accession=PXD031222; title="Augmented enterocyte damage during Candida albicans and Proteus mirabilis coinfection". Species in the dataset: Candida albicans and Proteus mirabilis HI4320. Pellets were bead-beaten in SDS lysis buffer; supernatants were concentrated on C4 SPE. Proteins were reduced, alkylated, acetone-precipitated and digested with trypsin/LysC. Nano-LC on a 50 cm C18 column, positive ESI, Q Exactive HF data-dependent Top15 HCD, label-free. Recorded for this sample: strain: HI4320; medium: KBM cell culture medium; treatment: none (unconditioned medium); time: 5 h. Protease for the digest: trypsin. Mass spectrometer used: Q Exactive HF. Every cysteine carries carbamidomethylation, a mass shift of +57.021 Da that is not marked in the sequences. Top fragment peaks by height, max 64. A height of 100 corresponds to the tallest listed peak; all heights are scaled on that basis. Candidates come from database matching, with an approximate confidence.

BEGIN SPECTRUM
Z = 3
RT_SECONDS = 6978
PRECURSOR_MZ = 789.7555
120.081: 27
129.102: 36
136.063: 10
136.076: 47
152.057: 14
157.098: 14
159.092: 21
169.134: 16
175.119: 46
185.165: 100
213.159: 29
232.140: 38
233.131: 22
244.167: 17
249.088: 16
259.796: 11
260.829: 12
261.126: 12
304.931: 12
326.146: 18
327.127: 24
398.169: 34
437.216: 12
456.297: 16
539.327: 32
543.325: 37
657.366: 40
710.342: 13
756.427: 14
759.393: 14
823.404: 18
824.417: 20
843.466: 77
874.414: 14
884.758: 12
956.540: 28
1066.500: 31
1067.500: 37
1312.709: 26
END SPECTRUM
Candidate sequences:
1. IVGDDEANIKENLISVNSPIAR (confidence 0.90)
Modifications: none
Formula: C101H171N29O36
Explained intensity: 46%
Source protein: Transcription elongation factor GreA (greA, B4F2B0)
Location: 107-128
Order not shown by the fragments: I1-V2, G3-K10, E11-L13, P19-A21
Labelled peaks: 129.102 VG-28 internal, 157.098 VG internal, 175.119 y1, 185.165 a2, 213.159 b2, 456.297 y4, 543.325 y5, 657.366 y6, 756.427 y7, 843.466 y8, 956.540 y9, 1312.709 y12